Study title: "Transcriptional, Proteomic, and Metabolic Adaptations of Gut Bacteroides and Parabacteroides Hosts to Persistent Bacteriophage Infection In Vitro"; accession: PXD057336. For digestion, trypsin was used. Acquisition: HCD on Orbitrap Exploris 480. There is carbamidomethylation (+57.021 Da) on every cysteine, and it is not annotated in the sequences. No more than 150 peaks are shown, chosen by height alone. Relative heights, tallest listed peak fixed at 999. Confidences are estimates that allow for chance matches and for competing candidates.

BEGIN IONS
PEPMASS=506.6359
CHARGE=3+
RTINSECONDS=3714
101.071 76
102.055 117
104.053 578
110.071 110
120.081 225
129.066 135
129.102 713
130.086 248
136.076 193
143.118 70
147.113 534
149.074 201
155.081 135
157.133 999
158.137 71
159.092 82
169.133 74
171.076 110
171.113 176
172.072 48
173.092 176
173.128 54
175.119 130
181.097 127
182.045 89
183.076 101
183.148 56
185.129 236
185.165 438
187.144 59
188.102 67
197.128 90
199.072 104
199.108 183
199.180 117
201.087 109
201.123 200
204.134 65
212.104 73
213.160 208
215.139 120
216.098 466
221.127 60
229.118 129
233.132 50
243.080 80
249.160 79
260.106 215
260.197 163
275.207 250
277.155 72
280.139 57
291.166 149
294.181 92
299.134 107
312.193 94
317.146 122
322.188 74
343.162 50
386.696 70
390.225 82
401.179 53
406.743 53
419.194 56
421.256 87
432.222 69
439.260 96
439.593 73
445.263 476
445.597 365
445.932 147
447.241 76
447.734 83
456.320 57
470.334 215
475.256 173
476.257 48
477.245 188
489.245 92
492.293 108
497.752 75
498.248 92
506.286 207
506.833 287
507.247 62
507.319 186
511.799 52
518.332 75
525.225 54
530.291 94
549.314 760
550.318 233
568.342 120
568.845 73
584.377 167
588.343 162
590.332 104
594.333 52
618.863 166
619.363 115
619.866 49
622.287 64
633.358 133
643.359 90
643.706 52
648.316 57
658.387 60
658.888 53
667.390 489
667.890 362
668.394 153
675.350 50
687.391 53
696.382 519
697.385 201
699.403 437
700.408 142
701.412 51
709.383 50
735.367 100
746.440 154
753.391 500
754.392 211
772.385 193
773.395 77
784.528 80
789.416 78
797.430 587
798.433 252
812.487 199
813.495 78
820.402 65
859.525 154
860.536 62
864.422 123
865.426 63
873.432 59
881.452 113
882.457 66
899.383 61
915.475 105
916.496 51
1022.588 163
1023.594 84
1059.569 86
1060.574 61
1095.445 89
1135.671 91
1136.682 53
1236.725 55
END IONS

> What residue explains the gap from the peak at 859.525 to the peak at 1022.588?
A difference of 163.063 is observed; it matches tyrosine (Y), residue mass 163.063.

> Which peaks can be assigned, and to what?
129.102	y1-H2O
130.086	y1-NH3
136.076	imm Y
147.113	y1
157.133	a2
158.137	a2 isotope
185.129	b2
275.207	y2
294.181	int IPT-H2O
312.193	int IPT
421.256	y7-H2O++
445.263	y11+++
445.597	y11+++ isotope
445.932	y11+++ 2nd isotope
475.256	int PTLY
476.257	int PTLY isotope
511.799	y8++
518.332	y4
568.342	y9++
568.845	y9++ isotope
588.343	int PTLYL
618.863	y10++
619.363	y10++ isotope
619.866	y10++ 2nd isotope
633.358	y5
658.387	y11-H2O++
658.888	y11-H2O++ isotope
667.390	y11++
667.890	y11++ isotope
668.394	y11++ 2nd isotope
746.440	y6
859.525	y7
860.536	y7 isotope
1022.588	y8
1023.594	y8 isotope
1135.671	y9
1136.682	y9 isotope
1236.725	y10

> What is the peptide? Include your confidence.
AIPTLYLLDKDKK 99%
Probably co-isolated: TNTFGAVFR, 2+, precursor 506.76. Ions: y1 175.119, b2 216.098, b3 317.146, y2 322.188, y4 492.293, y5 549.314, y6 696.382, y7 797.430